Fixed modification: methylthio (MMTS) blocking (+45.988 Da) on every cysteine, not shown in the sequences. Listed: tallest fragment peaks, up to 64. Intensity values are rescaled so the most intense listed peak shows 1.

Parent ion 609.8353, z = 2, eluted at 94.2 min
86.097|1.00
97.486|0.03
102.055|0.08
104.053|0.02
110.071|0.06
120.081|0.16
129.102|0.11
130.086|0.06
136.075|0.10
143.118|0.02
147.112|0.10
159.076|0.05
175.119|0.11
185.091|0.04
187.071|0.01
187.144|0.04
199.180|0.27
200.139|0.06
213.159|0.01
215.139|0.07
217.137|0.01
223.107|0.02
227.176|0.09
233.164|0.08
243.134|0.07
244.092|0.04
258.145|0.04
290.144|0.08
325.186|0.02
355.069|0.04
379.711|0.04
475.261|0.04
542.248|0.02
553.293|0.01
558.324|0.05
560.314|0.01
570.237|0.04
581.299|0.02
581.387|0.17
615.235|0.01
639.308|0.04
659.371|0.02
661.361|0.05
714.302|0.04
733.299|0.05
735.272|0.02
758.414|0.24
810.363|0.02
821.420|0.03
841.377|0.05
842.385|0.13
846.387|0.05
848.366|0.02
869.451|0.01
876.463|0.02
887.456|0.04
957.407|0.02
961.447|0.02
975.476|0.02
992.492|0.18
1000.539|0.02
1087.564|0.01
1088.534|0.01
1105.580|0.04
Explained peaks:
| m/z | ion |
|---|---|
| 86.097 | immonium L/I |
| 199.180 | a2 |
| 992.492 | y8 |
| 120.081 | immonium F |
| 129.102 | y1-H2O |
| 136.075 | immonium Y |
| 147.112 | y1 |
| 227.176 | b2 |
| 110.071 | immonium H |
| 130.086 | y1-NH3 |
| 1105.580 | y9 |
| 821.420 | y6 |
| 975.476 | y8-NH3 |
| 553.293 | y9++ |
| 560.314 | y4 |
| 1088.534 | y9-NH3 |
Putative IDs:
  ILGNFNHYLK (99%)
Modified residues: none | Formula: C58H87N15O14 | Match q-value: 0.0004 | Organism: Saccharomyces cerevisiae | Neutral mass: 1217.656 Da | Residues the ladder does not order: G3-N4, F5-N6, H7-L9

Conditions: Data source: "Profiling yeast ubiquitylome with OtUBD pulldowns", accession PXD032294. Sampled organism(s): Saccharomyces cerevisiae. Sample conditions: material: whole cell lysate, affinity pulldown eluate; medium: YPD; time: mid-exponential phase. enzyme=trypsin. Instrument used: Q Exactive.